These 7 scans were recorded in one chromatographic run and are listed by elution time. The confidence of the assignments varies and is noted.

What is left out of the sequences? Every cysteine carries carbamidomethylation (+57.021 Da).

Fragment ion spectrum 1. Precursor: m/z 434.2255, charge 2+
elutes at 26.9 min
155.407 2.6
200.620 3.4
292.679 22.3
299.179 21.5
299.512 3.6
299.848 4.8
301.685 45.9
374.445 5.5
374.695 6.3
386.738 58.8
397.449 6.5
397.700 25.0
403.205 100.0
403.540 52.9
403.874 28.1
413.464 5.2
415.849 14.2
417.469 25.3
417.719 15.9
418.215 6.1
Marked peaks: nothing assigned
Peptide candidates: no reliable match

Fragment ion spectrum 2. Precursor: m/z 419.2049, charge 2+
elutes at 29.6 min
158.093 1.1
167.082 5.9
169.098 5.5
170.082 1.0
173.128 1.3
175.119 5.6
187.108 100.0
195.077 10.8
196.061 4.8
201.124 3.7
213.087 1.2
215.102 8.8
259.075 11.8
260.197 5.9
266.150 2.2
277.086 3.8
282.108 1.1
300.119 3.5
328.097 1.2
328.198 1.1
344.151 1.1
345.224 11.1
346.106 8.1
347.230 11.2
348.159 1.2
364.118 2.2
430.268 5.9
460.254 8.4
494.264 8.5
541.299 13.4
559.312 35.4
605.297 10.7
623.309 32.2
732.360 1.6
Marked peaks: y2 = 260.197, y3 = 347.230, y4 = 494.264, y5 = 623.309, b2 = 215.102, b3 = 344.151, y4-CH4SO = 430.268, y5-CH4SO = 559.312, y5-H2O = 605.297, a2 = 187.108, internal SL-CO = 173.128, internal SL = 201.124, internal EM[+15.9949]-H2O = 259.075, internal EM[+15.9949] = 277.086, internal EM[+15.9949]S-H2O = 346.106, internal M[+15.9949]SL = 348.159, internal EM[+15.9949]S = 364.118
Peptide candidates: {"DVEM[+15.9949]SLK": "60%"}

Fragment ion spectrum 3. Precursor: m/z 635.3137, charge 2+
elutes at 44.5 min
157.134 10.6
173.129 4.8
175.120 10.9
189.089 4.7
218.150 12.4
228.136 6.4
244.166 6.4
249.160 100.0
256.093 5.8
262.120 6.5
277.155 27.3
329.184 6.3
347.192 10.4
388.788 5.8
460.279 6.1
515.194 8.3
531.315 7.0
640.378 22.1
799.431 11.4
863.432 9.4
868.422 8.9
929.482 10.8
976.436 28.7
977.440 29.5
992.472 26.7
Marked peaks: nothing assigned
Peptide candidates: none found

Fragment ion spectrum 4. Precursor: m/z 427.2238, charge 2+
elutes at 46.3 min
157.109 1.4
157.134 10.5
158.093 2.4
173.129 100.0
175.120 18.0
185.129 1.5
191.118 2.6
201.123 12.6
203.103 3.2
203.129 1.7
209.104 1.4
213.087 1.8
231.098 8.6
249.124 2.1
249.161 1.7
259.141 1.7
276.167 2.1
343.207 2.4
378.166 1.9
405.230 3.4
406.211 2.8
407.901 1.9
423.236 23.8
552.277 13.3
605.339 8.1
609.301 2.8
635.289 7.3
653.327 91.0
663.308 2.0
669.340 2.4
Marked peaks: y1 = 175.120, y2 = 276.167, y3 = 423.236, y4 = 552.277, y5 = 653.327, b2 = 201.123, y1-H2O = 157.109, y1-NH3 = 158.093, y2-NH3 = 259.141, y3-H2O = 405.230, y3-NH3 = 406.211, a2 = 173.129, internal TE-CO = 203.103, internal TE-H2O = 213.087, internal TE = 231.098, internal FT = 249.124, internal TEF = 378.166
Peptide candidates: {"SITEFTR": "90%"}

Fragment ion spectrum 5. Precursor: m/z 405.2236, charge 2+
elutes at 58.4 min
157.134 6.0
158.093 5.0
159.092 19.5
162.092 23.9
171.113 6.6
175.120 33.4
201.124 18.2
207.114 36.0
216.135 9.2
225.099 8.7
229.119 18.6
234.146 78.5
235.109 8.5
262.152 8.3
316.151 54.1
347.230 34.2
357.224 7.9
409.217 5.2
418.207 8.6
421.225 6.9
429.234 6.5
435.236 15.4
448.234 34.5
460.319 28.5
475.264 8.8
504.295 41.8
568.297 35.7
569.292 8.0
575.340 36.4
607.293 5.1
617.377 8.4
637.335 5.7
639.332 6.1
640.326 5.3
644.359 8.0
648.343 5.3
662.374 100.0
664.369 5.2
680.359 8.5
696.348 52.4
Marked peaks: y2 = 234.146, y3 = 347.230, y4 = 460.319, y5 = 575.340, y6 = 662.374, b2 = 235.109, y2-H2O = 216.135, y6-H2O = 644.359, a2 = 207.114, internal LS = 201.124, internal DL = 229.119, internal SDL = 316.151, internal SDLL = 429.234
Peptide candidates: {"FSDLLSK": "85%"}

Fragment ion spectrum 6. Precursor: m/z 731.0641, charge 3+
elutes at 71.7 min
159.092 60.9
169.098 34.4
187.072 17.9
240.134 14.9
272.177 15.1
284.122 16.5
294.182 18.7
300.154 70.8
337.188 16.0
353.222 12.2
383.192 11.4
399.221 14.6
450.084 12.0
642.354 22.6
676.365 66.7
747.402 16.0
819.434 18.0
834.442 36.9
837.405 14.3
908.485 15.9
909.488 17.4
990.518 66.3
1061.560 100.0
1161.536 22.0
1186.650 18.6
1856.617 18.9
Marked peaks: y2 = 294.182, y6 = 676.365, y7 = 747.402, y8 = 834.442, y12 = 1186.650, y13 2+ = 642.354, b10 = 908.485, b9-H2O = 819.434, internal APA = 240.134, internal PAPA = 337.188, internal PAVD = 383.192, b10 isotope = 909.488
Peptide candidates: {"VDKPAPAASAPPAAISAPAVDFK": "90%"}

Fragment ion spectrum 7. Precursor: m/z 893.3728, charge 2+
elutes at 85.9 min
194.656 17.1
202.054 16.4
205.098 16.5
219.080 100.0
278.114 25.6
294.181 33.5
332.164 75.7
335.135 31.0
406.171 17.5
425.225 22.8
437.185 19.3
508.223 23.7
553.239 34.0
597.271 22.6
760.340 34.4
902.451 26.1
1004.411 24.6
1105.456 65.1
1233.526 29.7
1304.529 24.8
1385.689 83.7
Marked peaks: nothing assigned
Peptide candidates: unidentified

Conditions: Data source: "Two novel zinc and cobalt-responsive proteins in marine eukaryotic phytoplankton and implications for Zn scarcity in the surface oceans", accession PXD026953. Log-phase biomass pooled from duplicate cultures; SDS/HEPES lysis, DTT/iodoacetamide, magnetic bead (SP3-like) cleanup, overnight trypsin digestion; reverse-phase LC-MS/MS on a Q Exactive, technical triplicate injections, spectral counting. The sample: organism: Thalassiosira pseudonana; strain: CCMP1335; material: whole cells; treatment: cobalt added (no zinc); time: log phase; medium: EDTA-buffered trace metal seawater medium. Peptides were generated by digestion with trypsin. For these measurements the instrument was Q Exactive.